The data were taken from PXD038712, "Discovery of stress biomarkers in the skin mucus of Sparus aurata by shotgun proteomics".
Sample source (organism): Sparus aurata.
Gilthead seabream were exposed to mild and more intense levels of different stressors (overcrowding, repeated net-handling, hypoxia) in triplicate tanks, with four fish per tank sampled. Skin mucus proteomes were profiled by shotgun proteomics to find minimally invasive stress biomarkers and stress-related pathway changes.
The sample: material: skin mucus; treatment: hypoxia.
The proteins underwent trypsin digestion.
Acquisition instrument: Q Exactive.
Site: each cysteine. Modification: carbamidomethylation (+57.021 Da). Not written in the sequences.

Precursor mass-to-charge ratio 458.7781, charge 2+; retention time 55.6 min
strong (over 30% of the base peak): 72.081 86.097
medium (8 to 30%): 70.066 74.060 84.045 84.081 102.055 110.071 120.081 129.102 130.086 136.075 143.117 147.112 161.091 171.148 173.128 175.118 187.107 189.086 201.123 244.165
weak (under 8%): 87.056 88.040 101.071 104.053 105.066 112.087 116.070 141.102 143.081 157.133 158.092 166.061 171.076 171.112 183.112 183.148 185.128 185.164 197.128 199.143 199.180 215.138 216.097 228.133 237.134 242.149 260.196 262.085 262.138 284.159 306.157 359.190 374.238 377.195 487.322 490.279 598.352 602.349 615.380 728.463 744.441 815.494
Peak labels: y1 +K 147.112, y2 +L 260.196, y3 +N 374.238, y4 +I 487.322, y4++ 244.165, y5 +Q 615.380, y6 +L 728.463, y7 +S 815.494, b2 +TS 189.086, y1-H2O 129.102, y1-NH3 130.086, y5-NH3 598.352, b2-H2O 171.076, b3-H2O 284.159, a1 74.060, a2 161.091, imm(Q-NH3) 84.045, imm(K-NH3) 84.081, imm(L/I) 86.097, imm(N) 87.056, imm(Q) 101.071
Assignment: TSLQINLK
Certainty: almost certain, 99%
Also possible: none
Chemical formula: C40H73N11O13; Intensity explained: 47%; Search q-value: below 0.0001; Source protein: Zgc:152891 (zgc:152891, A0A671UZ76); Protein positions: 477-484; Organism: Sparus aurata; Precursor neutral mass: 915.542 Da